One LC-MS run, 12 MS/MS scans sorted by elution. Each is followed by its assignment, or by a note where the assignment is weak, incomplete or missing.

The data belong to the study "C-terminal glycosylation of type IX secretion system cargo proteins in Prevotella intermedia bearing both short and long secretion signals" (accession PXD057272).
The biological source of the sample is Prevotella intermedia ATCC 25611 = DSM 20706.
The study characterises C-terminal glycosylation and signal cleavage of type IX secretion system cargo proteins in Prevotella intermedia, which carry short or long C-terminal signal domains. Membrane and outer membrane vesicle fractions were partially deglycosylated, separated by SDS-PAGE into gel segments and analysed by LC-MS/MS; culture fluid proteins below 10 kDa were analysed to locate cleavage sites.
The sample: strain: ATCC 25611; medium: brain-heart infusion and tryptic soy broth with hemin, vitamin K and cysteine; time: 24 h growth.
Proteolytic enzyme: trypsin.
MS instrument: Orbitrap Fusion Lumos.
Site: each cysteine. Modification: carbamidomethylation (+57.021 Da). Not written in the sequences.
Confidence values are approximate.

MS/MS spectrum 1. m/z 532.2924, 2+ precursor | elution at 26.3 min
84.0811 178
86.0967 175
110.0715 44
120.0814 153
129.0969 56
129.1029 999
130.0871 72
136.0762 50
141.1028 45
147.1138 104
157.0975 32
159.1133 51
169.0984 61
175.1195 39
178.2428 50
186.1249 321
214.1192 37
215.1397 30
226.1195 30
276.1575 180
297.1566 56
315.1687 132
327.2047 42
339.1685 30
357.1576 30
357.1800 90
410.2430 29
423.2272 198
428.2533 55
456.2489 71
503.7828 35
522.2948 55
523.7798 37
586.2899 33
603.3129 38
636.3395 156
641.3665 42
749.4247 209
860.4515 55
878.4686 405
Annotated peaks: no assignments
Putative peptide: unknown
Observed mass: 1062.570 Da

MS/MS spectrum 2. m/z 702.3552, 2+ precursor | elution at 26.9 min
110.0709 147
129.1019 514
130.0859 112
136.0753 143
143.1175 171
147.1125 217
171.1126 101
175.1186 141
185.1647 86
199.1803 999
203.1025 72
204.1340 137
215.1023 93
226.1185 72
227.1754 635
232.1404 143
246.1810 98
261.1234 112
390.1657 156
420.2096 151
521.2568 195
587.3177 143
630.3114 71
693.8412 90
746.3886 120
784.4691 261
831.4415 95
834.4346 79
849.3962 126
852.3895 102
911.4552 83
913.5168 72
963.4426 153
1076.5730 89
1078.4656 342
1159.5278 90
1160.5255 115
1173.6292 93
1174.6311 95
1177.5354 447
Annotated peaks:
y1 147.1125
y2 204.1340
y4 420.2096
y5 521.2568
y8 849.3962
y9 963.4426
y10 1078.4656
y11 1177.5354
b2 227.1754
y1-H2O 129.1019
y1-NH3 130.0859
y11-H2O 1159.5278
a2 199.1803
p-NH3++ 693.8412
internal VD 215.1023
y11-H2O isotope 1160.5255
Putative peptide: LIVDNS[+27.9949]NVTSEGK [very likely, 85%]
Molecular formula: C58H98N16O24
Observed mass: 1402.696 Da
Stretches of unproven order: S6-V8, S10-E11

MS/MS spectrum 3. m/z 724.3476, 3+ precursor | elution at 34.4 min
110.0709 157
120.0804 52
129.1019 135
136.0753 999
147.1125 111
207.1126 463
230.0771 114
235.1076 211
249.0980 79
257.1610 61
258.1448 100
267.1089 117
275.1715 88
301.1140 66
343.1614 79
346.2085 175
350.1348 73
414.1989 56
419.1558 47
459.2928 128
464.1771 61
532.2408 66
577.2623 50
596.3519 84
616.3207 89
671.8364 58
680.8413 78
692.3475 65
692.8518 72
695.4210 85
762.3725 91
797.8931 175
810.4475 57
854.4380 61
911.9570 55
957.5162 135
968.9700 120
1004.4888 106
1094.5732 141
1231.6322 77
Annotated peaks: no assignments
Putative peptide: unknown
Observed mass: 2170.021 Da

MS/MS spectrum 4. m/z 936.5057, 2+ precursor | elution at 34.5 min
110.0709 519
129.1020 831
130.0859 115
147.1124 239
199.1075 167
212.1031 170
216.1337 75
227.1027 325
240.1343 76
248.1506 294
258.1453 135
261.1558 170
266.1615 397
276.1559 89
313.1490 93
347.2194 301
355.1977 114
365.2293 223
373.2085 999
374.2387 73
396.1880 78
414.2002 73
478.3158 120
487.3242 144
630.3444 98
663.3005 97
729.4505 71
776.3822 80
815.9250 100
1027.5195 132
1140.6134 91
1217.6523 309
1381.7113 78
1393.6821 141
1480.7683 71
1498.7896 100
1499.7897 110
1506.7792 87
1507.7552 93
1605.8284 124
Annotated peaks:
y1 147.1124
y2 276.1559
y3 373.2085
y6 630.3444
y13 1393.6821
y14 1506.7792
y15 1605.8284
b2 266.1615
b3 365.2293
b4 478.3158
b9 1027.5195
b10 1140.6134
b14 1498.7896
y1-H2O 129.1020
y1-NH3 130.0859
y2-H2O 258.1453
y3-H2O 355.1977
b2-H2O 248.1506
b3-H2O 347.2194
b13-H2O 1381.7113
b14-H2O 1480.7683
internal PE-CO 199.1075
internal PE 227.1027
H immonium 110.0709
b14 isotope 1499.7897
Putative peptide: HKVIGTFEDITASVPEK with an M+1 precursor [very likely, 90%]
Molecular formula: C84H135N21O27
Protein's organism: Prevotella intermedia
Observed mass: 1870.997 Da (M+1 peak)
Stretches of unproven order: H1-K2, G5-D9, A12-V14

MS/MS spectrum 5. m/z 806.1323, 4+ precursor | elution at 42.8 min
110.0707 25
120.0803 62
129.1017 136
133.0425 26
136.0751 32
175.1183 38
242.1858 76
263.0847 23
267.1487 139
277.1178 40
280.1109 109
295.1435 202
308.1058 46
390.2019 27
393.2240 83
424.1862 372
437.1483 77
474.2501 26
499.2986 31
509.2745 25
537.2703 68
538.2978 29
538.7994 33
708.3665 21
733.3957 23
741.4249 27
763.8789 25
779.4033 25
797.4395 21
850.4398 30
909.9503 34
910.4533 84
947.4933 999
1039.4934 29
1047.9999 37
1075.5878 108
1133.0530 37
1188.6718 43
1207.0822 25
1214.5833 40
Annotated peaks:
y1 175.1183
y4 499.2986
y6 741.4249
y15++ 909.9503
b2 308.1058
b3 437.1483
a1 133.0425
a2 280.1109
H immonium 110.0707
F immonium 120.0803
Y immonium 136.0751
Putative peptide: CFEVSAVYGFGWGHVFNHRDDLEPINR [toss-up, 40%]
Observed mass: 3220.500 Da

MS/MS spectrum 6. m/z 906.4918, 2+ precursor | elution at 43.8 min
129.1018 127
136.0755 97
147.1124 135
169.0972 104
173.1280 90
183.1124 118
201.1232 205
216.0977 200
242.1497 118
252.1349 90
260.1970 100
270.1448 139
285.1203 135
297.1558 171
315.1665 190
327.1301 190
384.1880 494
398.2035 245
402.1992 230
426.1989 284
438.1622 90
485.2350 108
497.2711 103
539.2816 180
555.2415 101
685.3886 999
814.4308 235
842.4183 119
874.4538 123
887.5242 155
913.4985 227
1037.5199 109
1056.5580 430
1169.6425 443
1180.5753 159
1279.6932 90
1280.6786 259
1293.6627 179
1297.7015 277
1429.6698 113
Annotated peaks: no assignments
Putative peptide: none found
Observed mass: 1810.969 Da

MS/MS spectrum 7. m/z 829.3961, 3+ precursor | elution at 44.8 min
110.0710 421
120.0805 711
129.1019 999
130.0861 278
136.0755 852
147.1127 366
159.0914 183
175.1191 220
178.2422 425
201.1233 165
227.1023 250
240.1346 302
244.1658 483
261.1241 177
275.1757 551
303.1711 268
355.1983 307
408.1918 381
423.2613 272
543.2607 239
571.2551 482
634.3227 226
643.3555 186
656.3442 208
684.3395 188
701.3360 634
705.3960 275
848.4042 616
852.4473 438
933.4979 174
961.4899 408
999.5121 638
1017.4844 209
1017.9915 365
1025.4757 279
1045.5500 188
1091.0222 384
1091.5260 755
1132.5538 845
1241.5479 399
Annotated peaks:
y1 147.1127
y2 244.1658
y5 634.3227
y8 1025.4757
y10 1241.5479
b5 701.3360
b6 848.4042
b7 961.4899
b9 1132.5538
y1-H2O 129.1019
y1-NH3 130.0861
y3-H2O 355.1983
a7 933.4979
internal IS 201.1233
internal EP 227.1023
F immonium 120.0805
Y immonium 136.0755
W immonium 159.0914
Putative peptide: RW[+15.9949]QVDFIGNISENNYNFEPK [long shot, 35%]
Observed mass: 2485.166 Da

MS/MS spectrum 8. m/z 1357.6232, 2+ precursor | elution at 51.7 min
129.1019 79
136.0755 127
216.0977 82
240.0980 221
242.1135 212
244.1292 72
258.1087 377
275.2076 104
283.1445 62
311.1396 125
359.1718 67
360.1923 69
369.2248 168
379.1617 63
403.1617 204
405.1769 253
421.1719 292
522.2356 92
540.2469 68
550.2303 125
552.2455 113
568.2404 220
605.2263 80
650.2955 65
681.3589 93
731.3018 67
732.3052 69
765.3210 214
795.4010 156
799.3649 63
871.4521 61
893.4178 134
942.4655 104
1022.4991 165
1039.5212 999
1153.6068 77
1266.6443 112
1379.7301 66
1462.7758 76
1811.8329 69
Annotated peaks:
y2 275.2076
y5 681.3589
y6 795.4010
y7 942.4655
y8 1039.5212
y10 1266.6443
y11 1379.7301
b2 258.1087
b3 421.1719
b4 568.2404
b5 731.3018
y1-H2O 129.1019
y8-NH3 1022.4991
y12-CH4SO 1462.7758
b2-H2O 240.0980
b3-H2O 403.1617
b4-H2O 550.2303
a4 540.2469
internal DK 244.1292
internal YF-CO 283.1445
internal YF 311.1396
internal PFN 359.1718
internal PFNY 522.2356
internal PFNYQ 650.2955
internal PFNYQD 765.3210
Y immonium 136.0755
Putative peptide: [+42.0106]-SQYFYIDNDM[+15.9949]INIPFNYQDKK [very likely, 85%]
Molecular formula: C124H176N28O39S
Observed mass: 2713.232 Da
Stretches of unproven order: S1-Q2, I6-M10, N12-I13, Y17-D19

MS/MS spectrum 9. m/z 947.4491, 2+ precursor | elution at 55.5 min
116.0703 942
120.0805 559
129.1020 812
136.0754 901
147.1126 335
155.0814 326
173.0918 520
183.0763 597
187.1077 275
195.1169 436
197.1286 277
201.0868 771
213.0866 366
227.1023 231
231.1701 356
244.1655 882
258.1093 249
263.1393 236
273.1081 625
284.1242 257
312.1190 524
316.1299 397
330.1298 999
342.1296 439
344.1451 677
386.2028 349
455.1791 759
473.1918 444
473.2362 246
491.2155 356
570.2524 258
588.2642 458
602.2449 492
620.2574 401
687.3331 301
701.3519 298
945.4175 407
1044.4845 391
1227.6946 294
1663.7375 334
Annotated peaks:
y2 231.1701
b2 201.0868
b3 330.1298
b4 473.1918
b5 620.2574
b15 1663.7375
b2-H2O 183.0763
b3-H2O 312.1190
b4-H2O 455.1791
b5-H2O 602.2449
a2 173.0918
internal DAA 258.1093
internal AEE[+14.0157] 344.1451
internal KDAA 386.2028
internal AEE[+14.0157]F 491.2155
F immonium 120.0805
Putative peptide: EAEE[+14.0157]FVEDIKDAASDVL [toss-up, 40%]
Observed mass: 1892.884 Da

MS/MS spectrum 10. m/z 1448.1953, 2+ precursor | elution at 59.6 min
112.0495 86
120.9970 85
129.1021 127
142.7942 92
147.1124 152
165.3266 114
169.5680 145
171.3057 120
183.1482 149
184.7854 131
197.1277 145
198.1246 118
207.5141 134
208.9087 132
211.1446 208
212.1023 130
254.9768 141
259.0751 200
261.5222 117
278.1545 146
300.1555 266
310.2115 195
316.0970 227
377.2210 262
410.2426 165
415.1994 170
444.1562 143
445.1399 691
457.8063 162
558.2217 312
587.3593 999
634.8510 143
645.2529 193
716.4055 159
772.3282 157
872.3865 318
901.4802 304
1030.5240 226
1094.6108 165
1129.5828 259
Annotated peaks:
y1 147.1124
y2 278.1545
y3 377.2210
y5 587.3593
y6 716.4055
y8 901.4802
y9 1030.5240
y10 1129.5828
y1-H2O 129.1021
b2-CH4SO 212.1023
b2-NH3 259.0751
b3-NH3 316.0970
b4-H2O 444.1562
b4-NH3 445.1399
b5-NH3 558.2217
b6-NH3 645.2529
b7-H2O 772.3282
b8-NH3 872.3865
internal PI-CO 183.1482
internal PI 211.1446
internal GEL 300.1555
internal PIV 310.2115
Putative peptide: QM[+15.9949]GELSQVLADIDDFSVEGQEPIVMK with an M+1 precursor [very likely, 90%]
Molecular formula: C124H200N30O45S2
Protein's organism: Prevotella intermedia
Observed mass: 2894.376 Da (M+1 peak)
Stretches of unproven order: Q1-S16, G19-Q20, P22-I23

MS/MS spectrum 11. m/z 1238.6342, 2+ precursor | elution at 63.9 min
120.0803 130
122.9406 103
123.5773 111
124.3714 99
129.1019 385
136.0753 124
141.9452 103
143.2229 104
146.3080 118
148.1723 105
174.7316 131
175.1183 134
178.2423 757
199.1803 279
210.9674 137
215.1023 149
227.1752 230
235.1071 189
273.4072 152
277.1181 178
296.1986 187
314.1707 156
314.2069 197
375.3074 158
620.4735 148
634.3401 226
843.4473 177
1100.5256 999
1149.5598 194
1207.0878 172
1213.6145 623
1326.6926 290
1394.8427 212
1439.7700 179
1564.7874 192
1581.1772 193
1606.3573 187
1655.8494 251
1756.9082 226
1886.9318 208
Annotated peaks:
y5 634.3401
y9 1100.5256
y10 1213.6145
y11 1326.6926
y12 1439.7700
y14 1655.8494
y15 1756.9082
b2 227.1752
b3 314.2069
b10 1149.5598
y1-H2O 129.1019
b3-H2O 296.1986
a2 199.1803
internal SF 235.1071
internal FE 277.1181
F immonium 120.0803
Putative peptide: LLSFEETSELLLGFFDEETKK with an M+1 precursor [very likely, 90%]
Molecular formula: C114H175N23O38
Observed mass: 2475.254 Da (M+1 peak)
Stretches of unproven order: F4-E6, S8-E9, G13-D16, E17-K21

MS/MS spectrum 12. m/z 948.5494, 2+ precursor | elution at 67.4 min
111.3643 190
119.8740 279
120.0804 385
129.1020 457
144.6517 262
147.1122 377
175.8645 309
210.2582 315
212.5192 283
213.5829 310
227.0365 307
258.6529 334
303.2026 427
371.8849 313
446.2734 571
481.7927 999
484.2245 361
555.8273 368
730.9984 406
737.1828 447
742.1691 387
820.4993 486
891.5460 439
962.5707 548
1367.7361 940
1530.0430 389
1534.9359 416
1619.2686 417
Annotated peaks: no assignments
Putative peptide: unknown
Observed mass: 1895.084 Da